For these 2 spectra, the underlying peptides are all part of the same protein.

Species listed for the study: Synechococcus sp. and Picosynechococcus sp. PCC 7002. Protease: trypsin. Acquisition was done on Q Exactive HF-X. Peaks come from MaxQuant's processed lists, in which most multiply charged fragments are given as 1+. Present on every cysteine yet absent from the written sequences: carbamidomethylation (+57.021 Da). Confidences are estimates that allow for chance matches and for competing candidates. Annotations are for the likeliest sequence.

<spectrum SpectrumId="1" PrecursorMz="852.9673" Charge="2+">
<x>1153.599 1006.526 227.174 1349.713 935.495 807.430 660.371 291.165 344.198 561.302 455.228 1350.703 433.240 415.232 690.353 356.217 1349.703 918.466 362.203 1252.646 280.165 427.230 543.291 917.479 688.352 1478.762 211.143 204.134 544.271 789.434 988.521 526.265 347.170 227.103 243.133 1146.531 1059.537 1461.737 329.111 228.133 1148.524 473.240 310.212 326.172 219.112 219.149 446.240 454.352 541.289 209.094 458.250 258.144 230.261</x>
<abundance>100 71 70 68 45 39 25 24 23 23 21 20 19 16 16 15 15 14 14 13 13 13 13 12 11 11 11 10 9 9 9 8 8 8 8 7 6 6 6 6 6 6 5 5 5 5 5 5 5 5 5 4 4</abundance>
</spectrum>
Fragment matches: y2 +GK = 204.134, y3 +S = 291.165, y4 +A = 362.203, y5 +A = 433.240, y6 +Q = 561.302, y7 +V = 660.371, y8 +F = 807.430, y9 +Q = 935.495, y10 +A = 1006.526, y11 +F = 1153.599, y13 +PV = 1349.713, y14 +E = 1478.762, b2 +LI = 227.174, b3 +E = 356.217, y5-18 = 415.232, y6-18 = 543.291, y6-17 = 544.271, y8-18 = 789.434, y9-18 = 917.479, y9-17 = 918.466, y10-18 = 988.521, y14-17 = 1461.737, int EP-18 = 209.094, int FA = 219.112, int EP = 227.103, int VQ = 228.133, int IE = 243.133, int EPV = 326.172, int PVF = 344.198, int FAQ = 347.170, int VFAQ = 446.240, int EPVF = 473.240
Call: LIEPVFAQFVQAASGK
Confidence: near certain, 99%
Alternatives: -

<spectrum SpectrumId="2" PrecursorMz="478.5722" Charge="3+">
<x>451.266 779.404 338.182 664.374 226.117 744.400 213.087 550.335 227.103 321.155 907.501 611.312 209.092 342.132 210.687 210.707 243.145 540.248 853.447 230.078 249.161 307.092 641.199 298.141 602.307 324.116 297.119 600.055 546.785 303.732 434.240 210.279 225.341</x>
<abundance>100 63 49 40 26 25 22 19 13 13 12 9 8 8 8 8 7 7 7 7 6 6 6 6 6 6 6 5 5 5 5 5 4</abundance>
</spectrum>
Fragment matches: y2 +YR = 338.182, y3 +L = 451.266, y4 +V = 550.335, y5 +N = 664.374, y6 +D = 779.404, y7 +K = 907.501, y10^2 +EAN = 611.312, b2 +DP = 213.087, b3 +E = 342.132, y2-17 = 321.155, y3-17 = 434.240, y10-18^2 = 602.307, b3-18 = 324.116, b10-17^2 = 540.248, int PE-18 = 209.092, int PE = 227.103, int DN = 230.078, int NK = 243.145, int PEA = 298.141
Call: DPEANKDNVLYR
Confidence: near certain, 99%
Alternatives: -

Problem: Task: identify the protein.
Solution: Photosystem I P700 chlorophyll a apoprotein A2 (psaB, P17155, Picosynechococcus sp.).

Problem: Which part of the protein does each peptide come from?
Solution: DPEANKDNVLYR (399-410), LIEPVFAQFVQAASGK (454-469).

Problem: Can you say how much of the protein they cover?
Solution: 28 of 733 residues; coverage 4%.